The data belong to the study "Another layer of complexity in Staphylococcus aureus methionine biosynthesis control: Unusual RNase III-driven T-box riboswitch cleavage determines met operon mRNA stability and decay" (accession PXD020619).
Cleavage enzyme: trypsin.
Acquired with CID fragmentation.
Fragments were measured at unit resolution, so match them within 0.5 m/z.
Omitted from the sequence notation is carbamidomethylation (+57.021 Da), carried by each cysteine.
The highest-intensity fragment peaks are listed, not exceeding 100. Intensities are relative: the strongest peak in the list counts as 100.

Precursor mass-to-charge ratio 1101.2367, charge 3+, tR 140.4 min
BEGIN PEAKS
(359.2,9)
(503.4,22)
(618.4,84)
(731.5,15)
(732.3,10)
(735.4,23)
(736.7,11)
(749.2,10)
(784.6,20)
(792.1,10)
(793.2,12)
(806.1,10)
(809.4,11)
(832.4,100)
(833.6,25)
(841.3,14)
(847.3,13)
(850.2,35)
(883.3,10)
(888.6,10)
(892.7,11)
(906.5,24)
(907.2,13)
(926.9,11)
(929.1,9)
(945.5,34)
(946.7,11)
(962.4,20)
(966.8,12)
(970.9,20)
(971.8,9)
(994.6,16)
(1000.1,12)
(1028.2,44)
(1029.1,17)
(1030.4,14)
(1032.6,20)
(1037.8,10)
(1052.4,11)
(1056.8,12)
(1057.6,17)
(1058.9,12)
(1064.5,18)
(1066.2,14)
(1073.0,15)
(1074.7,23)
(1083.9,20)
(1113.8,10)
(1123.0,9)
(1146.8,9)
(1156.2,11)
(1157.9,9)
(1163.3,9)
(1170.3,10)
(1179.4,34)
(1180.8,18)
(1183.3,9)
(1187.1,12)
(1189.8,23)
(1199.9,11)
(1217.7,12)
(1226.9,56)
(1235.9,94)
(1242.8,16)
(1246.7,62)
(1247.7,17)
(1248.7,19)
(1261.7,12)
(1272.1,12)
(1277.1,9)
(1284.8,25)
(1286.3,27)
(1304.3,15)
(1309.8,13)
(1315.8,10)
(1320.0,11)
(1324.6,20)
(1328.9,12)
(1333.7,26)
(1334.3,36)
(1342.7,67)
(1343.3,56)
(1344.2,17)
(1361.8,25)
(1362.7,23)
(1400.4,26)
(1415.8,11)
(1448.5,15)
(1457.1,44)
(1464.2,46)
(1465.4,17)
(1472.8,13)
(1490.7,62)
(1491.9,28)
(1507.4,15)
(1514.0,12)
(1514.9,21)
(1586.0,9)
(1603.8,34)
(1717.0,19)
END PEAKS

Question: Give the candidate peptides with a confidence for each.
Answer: GIAVGHISPEAASGGPIALIEDGDEITIDLTNR, very strong

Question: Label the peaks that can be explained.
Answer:
503.4  y4
618.4  y5
731.5  y6
735.4  b8
784.6  b18-H2O++
832.4  y7 or b9
850.2  b19++
906.5  b20++
945.5  y8
946.7  y8 isotope
1028.2  y19++
1032.6  b11
1056.8  y20++
1074.7  y9
1170.3  b25-H2O++
1179.4  b25++
1189.8  y10
1226.9  b26-H2O++ or y24-H2O++
1235.9  y24++ or b26++
1246.7  y11
1286.3  b27++
1342.7  b28++
1361.8  y12
1362.7  y12 isotope
1400.4  b29++
1457.1  b30++
1490.7  y13
1491.9  y13 isotope
1507.4  b31++
1514.9  b17
1603.8  y14
1717.0  y15

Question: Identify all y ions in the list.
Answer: y4, y5, y6, y8, y9, y10, y11, y12, y13, y14, y15, y19 and y20.

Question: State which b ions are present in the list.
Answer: b8, b11, b17, b19, b20, b25, b27, b28, b29, b30 and b31.

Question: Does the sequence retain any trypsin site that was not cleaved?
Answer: Missed cleavages: none.